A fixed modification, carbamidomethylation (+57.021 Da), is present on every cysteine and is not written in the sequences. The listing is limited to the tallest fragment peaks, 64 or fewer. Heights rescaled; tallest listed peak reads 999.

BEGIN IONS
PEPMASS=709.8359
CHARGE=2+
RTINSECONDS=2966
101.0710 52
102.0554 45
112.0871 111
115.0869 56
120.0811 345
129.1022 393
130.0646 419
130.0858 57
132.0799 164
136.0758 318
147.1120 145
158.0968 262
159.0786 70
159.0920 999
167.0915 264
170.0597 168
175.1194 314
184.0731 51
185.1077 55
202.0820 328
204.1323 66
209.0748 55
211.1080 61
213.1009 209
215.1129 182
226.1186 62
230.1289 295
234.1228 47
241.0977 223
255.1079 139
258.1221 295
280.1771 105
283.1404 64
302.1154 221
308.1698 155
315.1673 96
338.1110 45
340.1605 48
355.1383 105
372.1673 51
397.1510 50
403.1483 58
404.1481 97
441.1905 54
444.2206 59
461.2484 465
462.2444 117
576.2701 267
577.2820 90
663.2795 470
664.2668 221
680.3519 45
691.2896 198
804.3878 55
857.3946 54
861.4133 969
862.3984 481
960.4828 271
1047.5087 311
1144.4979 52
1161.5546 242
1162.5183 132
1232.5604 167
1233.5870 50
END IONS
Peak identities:
R-NH3 immonium	112.0871
W immonium	159.0920
y1	175.1194
int NS-H2O	184.0731
int NS	202.0820
a2	230.1289
b2	258.1221
b3-NH3	355.1383
b3	372.1673
b4-H2O	441.1905
y4-NH3	444.2206
y4	461.2484
y5	576.2701
y7	804.3878
y8	861.4133
y9	960.4828
y10	1047.5087
y11	1161.5546
Proposed peptide: WANSVGLDDNATR, secure
Modified residues: none | Elemental formula: C59H91N19O22 | Monoisotopic mass: 1417.6586 Da | Precursor mass error: -1.0 ppm | Share of listed intensity explained: 43% | Measured neutral mass: 1417.657 Da

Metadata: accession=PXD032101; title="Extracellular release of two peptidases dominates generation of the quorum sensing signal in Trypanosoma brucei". Organism: Trypanosoma brucei. Sample details: material: culture supernatant (released proteins); medium: Creek's Minimal Medium without serum; time: stumpy form; extract: acetone-precipitated protein, in-gel trypsin digest. Digestion protease: trypsin. The mass spectrometer used for acquisition was Q Exactive.